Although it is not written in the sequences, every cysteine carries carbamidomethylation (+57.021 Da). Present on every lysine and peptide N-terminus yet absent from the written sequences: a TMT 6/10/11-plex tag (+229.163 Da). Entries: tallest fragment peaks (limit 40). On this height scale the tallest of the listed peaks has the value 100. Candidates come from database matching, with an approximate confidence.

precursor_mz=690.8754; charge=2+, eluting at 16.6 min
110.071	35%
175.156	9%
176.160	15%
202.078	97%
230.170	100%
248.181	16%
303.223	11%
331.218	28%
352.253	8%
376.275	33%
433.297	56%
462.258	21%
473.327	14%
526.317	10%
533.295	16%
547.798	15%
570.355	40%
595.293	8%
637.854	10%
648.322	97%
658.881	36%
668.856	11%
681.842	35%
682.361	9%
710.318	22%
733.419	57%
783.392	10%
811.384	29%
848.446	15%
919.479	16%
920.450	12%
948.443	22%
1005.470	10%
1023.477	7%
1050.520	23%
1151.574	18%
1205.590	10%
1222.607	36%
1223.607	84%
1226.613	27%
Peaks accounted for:
y_1+	376.275
y_2+	433.297
y_3+	570.355
y_4+	733.419
y_5+	848.446
y_6+	919.479
y_7+	1050.520
b_1+	331.218
b_2+	462.258
b_3+	533.295
b_4+	648.322
b_5+	811.384
b_6+	948.443
b_7+	1005.470
a_1+	303.223
a_5+	783.392
a_6+	920.450
precursor-NH3++	682.361
Imm-H	110.071
intact tag	230.170
Top candidate: TMADYHGK, 90%
PTMs: only the fixed ones; Molecular formula: C55[13C]8H99N13[15N]2O17S; Theoretical neutral mass: 1379.7273 Da; Precursor mass error: +6.5 ppm; Matched intensity: 57%; Cleavages seen: 7 of 7; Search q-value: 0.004

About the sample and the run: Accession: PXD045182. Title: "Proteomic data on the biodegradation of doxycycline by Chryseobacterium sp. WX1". Sample species: Chryseobacterium sp. P567. Sample conditions: strain: WX1; material: cells; time: 24 h; medium: doxycycline degradation medium. Enzyme: trypsin. Recorded with HCD fragmentation (instrument: Orbitrap Exploris 480).